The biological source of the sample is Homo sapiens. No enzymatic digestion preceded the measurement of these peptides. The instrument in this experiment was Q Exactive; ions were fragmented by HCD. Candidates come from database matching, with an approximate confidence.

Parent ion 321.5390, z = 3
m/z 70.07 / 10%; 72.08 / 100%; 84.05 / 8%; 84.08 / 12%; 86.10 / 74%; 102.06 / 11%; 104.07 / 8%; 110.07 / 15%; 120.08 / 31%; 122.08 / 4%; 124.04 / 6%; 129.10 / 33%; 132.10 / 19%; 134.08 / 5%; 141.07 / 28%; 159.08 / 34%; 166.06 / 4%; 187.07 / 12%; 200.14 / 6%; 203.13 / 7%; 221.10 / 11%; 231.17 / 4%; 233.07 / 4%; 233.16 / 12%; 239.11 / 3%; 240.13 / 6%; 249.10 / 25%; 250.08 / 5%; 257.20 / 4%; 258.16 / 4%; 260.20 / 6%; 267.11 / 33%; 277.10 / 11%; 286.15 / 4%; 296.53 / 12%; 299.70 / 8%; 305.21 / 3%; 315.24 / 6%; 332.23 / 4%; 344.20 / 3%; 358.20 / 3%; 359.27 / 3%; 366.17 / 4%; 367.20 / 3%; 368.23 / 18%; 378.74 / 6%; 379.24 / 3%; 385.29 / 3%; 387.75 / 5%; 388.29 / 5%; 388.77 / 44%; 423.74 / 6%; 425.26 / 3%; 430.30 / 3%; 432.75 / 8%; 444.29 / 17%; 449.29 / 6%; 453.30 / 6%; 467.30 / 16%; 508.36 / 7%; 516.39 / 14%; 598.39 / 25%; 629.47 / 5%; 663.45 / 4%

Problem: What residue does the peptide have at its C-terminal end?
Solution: Leucine or isoleucine, symbol L/I.

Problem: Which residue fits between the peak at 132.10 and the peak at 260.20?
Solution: The gap equals 128.10 and corresponds to lysine (K), which has a residue mass of 128.09.

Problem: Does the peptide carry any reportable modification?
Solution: No, nothing to report.

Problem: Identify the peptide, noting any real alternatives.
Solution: GEFLKKKL
Confidence in the match: 0.99

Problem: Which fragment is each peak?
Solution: y1 (132.10), y2 (260.20), y3 (388.29), y4 (516.39), y5 (629.47), y5^2 (315.24), y6^2 (388.77), y7^2 (453.30), b2 (187.07), y7-H2O^2 (444.29), a2 (159.08), int. KKK (385.29), imm E-H2O (84.05), imm K-NH3 (84.08), imm L/I (86.10), imm E (102.06), imm F (120.08)
Probably co-isolated: VEHPAAKVL (3+, m/z 321.86): y2 (231.17), y3 (359.27), b3 (366.17), y4 (430.30), y6 (598.39)